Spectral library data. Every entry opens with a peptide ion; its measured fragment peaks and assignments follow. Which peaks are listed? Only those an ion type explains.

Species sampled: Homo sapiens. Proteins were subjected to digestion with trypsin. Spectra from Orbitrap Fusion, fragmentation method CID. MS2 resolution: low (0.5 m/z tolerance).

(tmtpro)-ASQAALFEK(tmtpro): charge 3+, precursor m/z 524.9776
497.4/100 [b7^2+]
423.6/58 [b6^2+]
562.0/49 [b8^2+]
580.4/40 [y2]
451.3/38 [y1]
367.4/23 [b5^2+]
727.5/20 [y3]
364.3/15 [y3^2+]
846.5/15 [b6]
733.5/11 [b5]
728.4/7 [y3 iso1]
847.5/6 [b6 iso1]
452.2/5 [y1 iso1]
581.4/4 [y2 iso1]
Match probability: 0.99

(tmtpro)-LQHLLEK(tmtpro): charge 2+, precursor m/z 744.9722
1038.7/100 [b6]
451.3/78 [y1]
735.7/72 [p-H2O^2+]
693.5/60 [y3]
796.6/50 [b4]
546.4/49 [b2]
806.6/49 [y4]
943.7/49 [y5]
418.2/48 [b1]
683.4/48 [b3]
909.6/38 [b5]
580.4/36 [y2]
1039.7/33 [b6 iso1]
1054.7/27 [y6-NH3]
1071.6/26 [y6]
944.6/26 [y5 iso1]
807.6/19 [y4 iso1]
694.4/18 [y3 iso1]
Match probability: 0.99